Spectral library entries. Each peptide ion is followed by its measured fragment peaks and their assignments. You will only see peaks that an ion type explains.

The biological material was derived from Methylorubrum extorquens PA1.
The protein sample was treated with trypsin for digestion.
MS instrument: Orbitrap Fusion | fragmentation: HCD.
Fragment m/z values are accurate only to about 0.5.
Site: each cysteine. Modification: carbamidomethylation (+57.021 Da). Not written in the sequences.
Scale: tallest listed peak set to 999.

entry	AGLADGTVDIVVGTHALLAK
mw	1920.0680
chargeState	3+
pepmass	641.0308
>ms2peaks
  129.2,280 "b2"
  147.2,187 "y1"
  405.8,281 "y8(2+)"
  444.4,181 "y4"
  504.8,176 "y10(2+)"
  561.7,242 "y11(2+)"
  619.2,447 "y12(2+)"
  668.5,474 "y13(2+)"
  719.1,299 "y14(2+)"
  753.6,285 "y7"
  800.6,461 "b9"
  805.2,464 "y16(2+)"
  810.5,999 "y8"
  811.7,449 "y8 iso1"
  840.9,891 "y17(2+)"
  909.6,544 "y9"
  910.5,198 "y9 iso1"
  1008.7,779 "y10"
  1009.6,249 "y10 iso1"
  1236.8,324 "y12"
//
Probability: 0.99

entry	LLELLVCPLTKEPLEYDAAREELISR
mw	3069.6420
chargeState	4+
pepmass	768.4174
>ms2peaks
  199.2,557 "a2"
  227.2,359 "b2"
  338.2,41 "b3-H2O"
  356.2,246 "b3"
  357.1,72 "b3 iso1"
  469.3,98 "b4"
  522.9,113 "y9(2+)"
  582.4,44 "b5"
  661.8,74 "y11(2+)"
  744.4,591 "y19(3+)"
  783.2,46 "y13(2+)"
  797.7,670 "y20(3+)"
  830.7,439 "y21(3+)"
  868.5,779 "y22(3+)"
  896.2,69 "y15(2+)"
  906.1,565 "y23(3+)"
  943.1,201 "y24-H2O(3+) or y24-NH3(3+)"
  949.2,999 "y24(3+)"
  960.4,144 "y16(2+) or b25-H2O(3+)"
  986.9,129 "y25(3+)"
  1010.8,123 "y17(2+)"
  1115.6,281 "y19(2+)"
  1195.9,248 "y20(2+)"
  1245.5,121 "y21(2+)"
//
Probability: 0.99

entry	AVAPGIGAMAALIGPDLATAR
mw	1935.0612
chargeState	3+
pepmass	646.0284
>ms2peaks
  143.2,217 "a2"
  171.1,445 "b2"
  175.2,66 "y1"
  242.1,173 "b3"
  347.3,59 "y3"
  372.3,458 "y7(2+)"
  396.2,73 "b5"
  400.9,173 "y8(2+)"
  418.2,114 "y4"
  455.7,108 "b11(2+)"
  457.4,100 "y9(2+)"
  512.4,89 "b12(2+)"
  531.4,319 "y5"
  628.5,70 "y6-H2O"
  743.5,871 "y7"
  744.4,236 "y7 iso1"
  782.5,177 "y8-H2O"
  800.5,999 "y8"
  801.5,550 "y8 iso1"
  910.7,301 "b11"
  913.5,287 "y9"
  1026.7,137 "y10"
//
Probability: 0.99

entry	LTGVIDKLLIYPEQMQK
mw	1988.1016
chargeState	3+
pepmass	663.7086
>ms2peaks
  129.2,140 "y1-H2O"
  136.1,564 "Imm-Y"
  187.1,257 "a2"
  215.1,121 "b2"
  254.2,95 "b3-H2O"
  371.2,130 "b4"
  406.4,115 "y3"
  462.5,111 "y7(2+)"
  468.4,75 "b9-H2O(2+)"
  484.2,66 "b5"
  534.1,66 "b10(2+)"
  696.1,93 "y11(2+)"
  743.6,63 "y6-NH3"
  760.4,999 "y6"
  761.4,333 "y6 iso1"
  822.5,74 "b8-H2O"
  840.7,137 "b8"
  841.6,92 "b8 iso1"
  888.3,151 "y15(2+)"
  923.6,229 "y7"
  924.6,120 "y7 iso1"
  953.8,253 "b9"
  954.6,93 "b9 iso1"
  1036.5,128 "y8"
  1037.4,93 "y8 iso1"
  1066.8,121 "b10"
  1067.9,85 "b10 iso1"
  1149.8,97 "y9"
  1150.7,62 "y9 iso1"
  1262.8,119 "y10"
//
Probability: 0.99